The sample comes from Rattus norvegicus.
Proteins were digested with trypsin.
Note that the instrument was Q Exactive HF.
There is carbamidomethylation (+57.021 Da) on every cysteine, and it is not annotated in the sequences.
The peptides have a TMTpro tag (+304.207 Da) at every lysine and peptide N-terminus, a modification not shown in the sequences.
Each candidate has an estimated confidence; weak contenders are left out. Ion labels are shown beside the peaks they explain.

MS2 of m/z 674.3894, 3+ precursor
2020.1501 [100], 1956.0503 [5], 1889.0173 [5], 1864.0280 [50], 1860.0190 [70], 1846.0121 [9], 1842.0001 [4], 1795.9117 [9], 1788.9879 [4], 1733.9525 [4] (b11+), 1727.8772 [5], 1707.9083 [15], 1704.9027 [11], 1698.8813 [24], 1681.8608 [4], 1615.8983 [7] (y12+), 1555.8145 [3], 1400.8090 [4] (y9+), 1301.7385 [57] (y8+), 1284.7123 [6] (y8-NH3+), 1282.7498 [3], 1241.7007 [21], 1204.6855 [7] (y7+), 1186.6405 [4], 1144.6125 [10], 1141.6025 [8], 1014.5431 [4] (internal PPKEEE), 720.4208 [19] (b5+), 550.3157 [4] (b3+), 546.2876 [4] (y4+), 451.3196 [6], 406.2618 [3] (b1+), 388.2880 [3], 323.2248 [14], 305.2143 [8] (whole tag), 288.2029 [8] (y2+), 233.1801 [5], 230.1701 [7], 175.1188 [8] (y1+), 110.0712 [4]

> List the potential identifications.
{"TSGAVPPKEEELR": "confident"}

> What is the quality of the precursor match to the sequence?
The expected m/z is 674.3889, making the error +0.7 ppm.

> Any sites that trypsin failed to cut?
Yes, 1: after K8.

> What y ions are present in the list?
y1, y2, y4, y7, y8, y9 and y12.